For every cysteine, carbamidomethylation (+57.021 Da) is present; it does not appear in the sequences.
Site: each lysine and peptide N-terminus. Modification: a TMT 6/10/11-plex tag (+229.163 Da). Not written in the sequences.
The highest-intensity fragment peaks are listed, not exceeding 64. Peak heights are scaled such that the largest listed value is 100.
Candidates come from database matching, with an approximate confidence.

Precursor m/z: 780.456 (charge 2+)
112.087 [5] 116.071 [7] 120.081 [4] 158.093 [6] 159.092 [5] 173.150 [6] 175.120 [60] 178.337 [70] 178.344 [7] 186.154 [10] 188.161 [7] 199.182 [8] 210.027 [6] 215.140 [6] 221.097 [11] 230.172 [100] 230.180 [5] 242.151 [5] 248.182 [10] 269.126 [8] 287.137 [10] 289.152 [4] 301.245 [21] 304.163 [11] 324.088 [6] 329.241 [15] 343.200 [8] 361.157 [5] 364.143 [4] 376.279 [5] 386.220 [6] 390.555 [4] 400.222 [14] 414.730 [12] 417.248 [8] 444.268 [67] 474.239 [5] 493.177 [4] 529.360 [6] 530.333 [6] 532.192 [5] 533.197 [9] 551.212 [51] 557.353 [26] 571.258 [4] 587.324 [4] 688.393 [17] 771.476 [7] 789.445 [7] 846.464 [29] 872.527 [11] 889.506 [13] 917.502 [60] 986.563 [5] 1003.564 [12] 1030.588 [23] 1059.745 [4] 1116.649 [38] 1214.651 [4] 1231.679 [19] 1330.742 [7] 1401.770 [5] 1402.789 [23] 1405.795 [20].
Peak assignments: 112.087 immonium R-NH3, 158.093 y1-NH3, 175.120 y1, 230.172 whole tag, 242.151 internal GAL, 287.137 y2-NH3, 301.245 a1, 304.163 y2, 329.241 b1, 343.200 internal TGAL, 361.157 internal MTGA, 400.222 y3-NH3, 417.248 y3, 444.268 b2, 529.360 a3, 530.333 y4, 557.353 b3, 688.393 b4, 771.476 y7, 789.445 b5, 846.464 b6, 872.527 y8, 889.506 a7, 917.502 b7, 1003.564 y9, 1030.588 b8, 1116.649 y10, 1214.651 y11-NH3, 1231.679 y11
Possible peptides: {"VDLMTGALILER": "99%"}
Mods: only the fixed ones
Theoretical neutral mass: 1558.8956 Da
Intensity explained: 63%
Bonds covered: 11 of 11
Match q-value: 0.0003
Precursor neutral mass: 1558.897 Da

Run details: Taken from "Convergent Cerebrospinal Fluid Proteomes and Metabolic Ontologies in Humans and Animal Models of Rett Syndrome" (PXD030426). The study's record names Homo sapiens and Rattus norvegicus. The digesting enzyme was trypsin. Peptides were fragmented with HCD and the spectra were recorded on Orbitrap Fusion Lumos.